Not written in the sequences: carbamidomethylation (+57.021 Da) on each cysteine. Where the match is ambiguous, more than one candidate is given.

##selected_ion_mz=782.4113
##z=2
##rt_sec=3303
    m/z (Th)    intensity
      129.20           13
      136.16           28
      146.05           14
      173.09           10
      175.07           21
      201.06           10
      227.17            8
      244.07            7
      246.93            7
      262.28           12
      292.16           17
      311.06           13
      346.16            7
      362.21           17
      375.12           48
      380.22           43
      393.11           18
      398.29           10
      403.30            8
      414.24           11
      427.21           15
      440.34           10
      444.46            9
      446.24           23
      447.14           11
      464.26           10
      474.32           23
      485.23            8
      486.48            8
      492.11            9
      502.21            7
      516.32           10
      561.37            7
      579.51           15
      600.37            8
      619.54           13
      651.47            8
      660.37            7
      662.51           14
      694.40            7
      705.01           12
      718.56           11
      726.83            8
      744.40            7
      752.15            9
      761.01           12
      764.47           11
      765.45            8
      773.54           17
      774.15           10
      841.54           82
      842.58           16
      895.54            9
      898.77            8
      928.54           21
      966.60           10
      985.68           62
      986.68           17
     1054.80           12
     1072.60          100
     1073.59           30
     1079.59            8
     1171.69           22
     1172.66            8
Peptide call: AGYTVSGSPANLALSR
Conf.: confident
Molecular formula: C67H110N20O23; Error: +1.8 ppm; Share of listed intensity explained: 61%; Bond coverage: 12 of 15; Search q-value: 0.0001; Precursor neutral mass: 1562.808 Da; Order not fixed by the main ion series: A1-G2, A10-L12
Marked peaks: b_2 = 129.20; immonium Y = 136.16; y_1 = 175.07; y_2-18 = 244.07; y_2 = 262.28; b_3 = 292.16; y_3 = 375.12; b_4 = 393.11; y_4 = 446.24; a_5 = 464.26; b_5-18 = 474.32; b_5 = 492.11; b_6-18 = 561.37; b_6 = 579.51; y_14^2 = 718.56; y_7 = 744.40; parent-18^2 = 773.54; y_8 = 841.54; y_8 isotope = 842.58; y_9 = 928.54; y_10 = 985.68; y_10 isotope = 986.68; y_11 = 1072.60; y_11 isotope = 1073.59; y_12 = 1171.69; y_12 isotope = 1172.66

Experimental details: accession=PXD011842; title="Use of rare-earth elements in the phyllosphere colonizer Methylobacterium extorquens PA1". Derived from Methylorubrum extorquens PA1. Recorded for this sample: strain: PA1; material: bacterial cells; setting: in planta (Arabidopsis thaliana phyllosphere). Peptides were produced with trypsin as the protease. Spectra from Orbitrap Fusion, fragmentation method HCD. Fragments were measured at unit resolution, so match them within 0.5 m/z.